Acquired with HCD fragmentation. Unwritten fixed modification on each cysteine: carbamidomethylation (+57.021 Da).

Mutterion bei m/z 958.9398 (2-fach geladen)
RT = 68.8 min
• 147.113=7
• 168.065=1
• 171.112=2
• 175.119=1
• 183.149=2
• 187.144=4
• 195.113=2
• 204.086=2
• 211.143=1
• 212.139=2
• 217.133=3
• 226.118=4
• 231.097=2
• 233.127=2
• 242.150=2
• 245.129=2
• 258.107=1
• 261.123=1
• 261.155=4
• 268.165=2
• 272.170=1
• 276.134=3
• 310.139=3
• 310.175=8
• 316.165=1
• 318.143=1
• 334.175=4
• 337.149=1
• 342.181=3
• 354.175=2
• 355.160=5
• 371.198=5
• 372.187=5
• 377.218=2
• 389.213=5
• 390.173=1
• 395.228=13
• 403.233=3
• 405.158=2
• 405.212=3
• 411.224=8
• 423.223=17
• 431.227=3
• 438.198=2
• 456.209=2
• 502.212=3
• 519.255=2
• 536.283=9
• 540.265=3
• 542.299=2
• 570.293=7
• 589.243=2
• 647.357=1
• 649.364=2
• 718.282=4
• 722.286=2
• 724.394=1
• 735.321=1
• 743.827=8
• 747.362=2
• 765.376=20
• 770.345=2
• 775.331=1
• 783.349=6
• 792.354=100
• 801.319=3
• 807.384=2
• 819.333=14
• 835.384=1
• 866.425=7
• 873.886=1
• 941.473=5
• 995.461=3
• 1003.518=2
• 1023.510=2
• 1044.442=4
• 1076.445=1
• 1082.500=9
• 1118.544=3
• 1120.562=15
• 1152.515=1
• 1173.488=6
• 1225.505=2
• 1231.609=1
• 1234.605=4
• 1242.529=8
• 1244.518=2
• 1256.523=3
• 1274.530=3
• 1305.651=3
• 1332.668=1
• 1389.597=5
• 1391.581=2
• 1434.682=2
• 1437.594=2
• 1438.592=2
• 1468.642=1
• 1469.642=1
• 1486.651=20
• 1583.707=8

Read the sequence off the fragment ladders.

From precursor m/z 958.9398 and charge 2+, the neutral mass comes to 1915.865 Da.

y series, reading in from the C-terminus, initial value water plus a proton (19.018):
y1 147.113: +128.095 = K
y2 310.175: +163.062 = Y
y3 411.224: +101.049 = T
y4 540.265: +129.041 = E
y6 765.376: +225.111 = tentatively P + Q, order unknown
y7 866.425: +101.049 = T
y8 995.461: +129.036 = E
y9 1082.500: +87.039 = S
y10 1242.529: +160.029 = C(+57.02)
y11 1389.597: +147.068 = F
y12 1486.651: +97.054 = P
y13 1583.707: +97.056 = P
The gap from the last y ion to the whole peptide (MH+) is 333.17, which corresponds to tentatively F + W, order unknown

In the b series, reading runs from the N-terminus and begins at a proton (1.007):
b2 171.112: +170.105 = tentatively A + V, or G + L/I, order unknown
b3 334.175: +163.063 = Y
b4 431.227: +97.052 = P
b ion 835.384: +404.157 = an unassigned stretch

Together the steps give (170.105 Da)YPPFCSET(225.111 Da)ETYK, with each open stretch written as its mass.

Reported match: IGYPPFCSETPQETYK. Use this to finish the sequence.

170.105 Da is IG, whose residues add up to 170.106.
225.111 Da is PQ, whose residues add up to 225.111.
Total: 1915.866 Da calculated, 1915.865 Da from the precursor.

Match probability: 0.99
Ion assignments: 147.11: y1; 171.11: b2; 195.11: internal PP; 217.13: internal PF-CO; 226.12: internal PQ; 231.10: internal ET; 233.13: internal YP-CO; 245.13: internal PF; 258.11: internal QE; 261.12: internal YP; 310.18: y2; 316.17: b3-H2O; 318.14: internal GYP; 334.18: b3; 337.15: internal PQE-H2O; 342.18: internal PPF; 355.16: internal PQE; 403.23: a4; 405.16: internal PFC; 411.22: y3; 431.23: b4; 456.21: internal ETPQ; 502.21: internal PPFC; 540.27: y4; 589.24: internal PPFCS; 718.28: internal PPFCSE; 735.32: y12-NH3²⁺; 743.83: y12²⁺; 747.36: y6-H2O; 765.38: y6; 783.35: y13-H2O²⁺; 792.35: y13²⁺; 807.38: a7; 835.38: b7; 866.43: y7; 873.89: y14²⁺; 995.46: y8; 1082.50: y9; 1225.51: y10-NH3; 1242.53: y10; 1389.60: y11; 1468.64: y12-H2O; 1469.64: y12-H2O 13C; 1486.65: y12; 1583.71: y13